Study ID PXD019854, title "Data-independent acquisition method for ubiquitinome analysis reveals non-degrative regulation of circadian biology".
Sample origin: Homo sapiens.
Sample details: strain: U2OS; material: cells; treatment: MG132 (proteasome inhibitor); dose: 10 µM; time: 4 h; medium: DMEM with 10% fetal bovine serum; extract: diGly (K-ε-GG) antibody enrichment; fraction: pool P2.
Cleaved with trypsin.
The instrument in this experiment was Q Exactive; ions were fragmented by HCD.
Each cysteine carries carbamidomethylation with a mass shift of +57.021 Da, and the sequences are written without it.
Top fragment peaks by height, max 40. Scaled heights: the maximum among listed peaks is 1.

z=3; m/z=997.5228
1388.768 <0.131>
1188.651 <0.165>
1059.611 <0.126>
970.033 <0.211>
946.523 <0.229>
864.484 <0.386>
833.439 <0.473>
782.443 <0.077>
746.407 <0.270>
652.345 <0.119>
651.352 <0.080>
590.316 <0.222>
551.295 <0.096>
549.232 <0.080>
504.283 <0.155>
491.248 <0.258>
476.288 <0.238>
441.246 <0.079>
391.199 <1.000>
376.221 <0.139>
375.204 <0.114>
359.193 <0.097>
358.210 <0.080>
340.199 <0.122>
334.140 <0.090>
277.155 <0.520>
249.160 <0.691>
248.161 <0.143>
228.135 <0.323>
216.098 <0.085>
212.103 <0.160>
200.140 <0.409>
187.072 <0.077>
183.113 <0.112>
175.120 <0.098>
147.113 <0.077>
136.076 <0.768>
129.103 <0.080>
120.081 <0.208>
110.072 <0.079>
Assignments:
- 147.113: y1 +K
- 248.161: y2 +T
- 376.221: y3 +Q
- 491.248: y4 +D
- 590.316: y5 +V
- 746.407: y7 +GV
- 833.439: y8 +S
- 946.523: y9 +L
- 1059.611: y10 +L
- 1188.651: y11 +E
- 1388.768: y13 +TV
- 864.484: y15^2+ +PK[+114.0429]
- 970.033: y17^2+ +PN
- 277.155: b2 +YL
- 391.199: b3 +N
- 504.283: b4 +I
- 651.352: b5 +F
- 129.103: y1-18
- 358.210: y3-18
- 359.193: y3-17
- 249.160: a2
- 476.288: a4
- 187.072: GE internal
- 200.140: LN-28 internal
- 212.103: PN internal
- 216.098: SQ internal
- 228.135: LN internal
- 334.140: FGE internal
- 340.199: PK[+114.0429] internal
- 375.204: NIF internal
- 441.246: PK[+114.0429]T internal
- 551.295: PNPK[+114.0429] internal
- 652.345: PNPK[+114.0429]T internal
- 782.443: PK[+114.0429]TVEL internal
- 120.081: immonium F
- 136.076: immonium Y
Interpretation: YLNIFGESQPNPK[+114.0429]TVELLSGVVDQTK - almost certain
Elemental formula: C133H212N34O44 | Precursor error: +2.3 ppm | Share of listed intensity explained: 96% | Cleavages seen: 17 of 25 | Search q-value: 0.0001 | Measured neutral mass: 2989.547 Da | Residues whose order the peaks leave open: Y1-L2, G6-Q9, P10-N11, P12-K13, T14-V15, G20-V21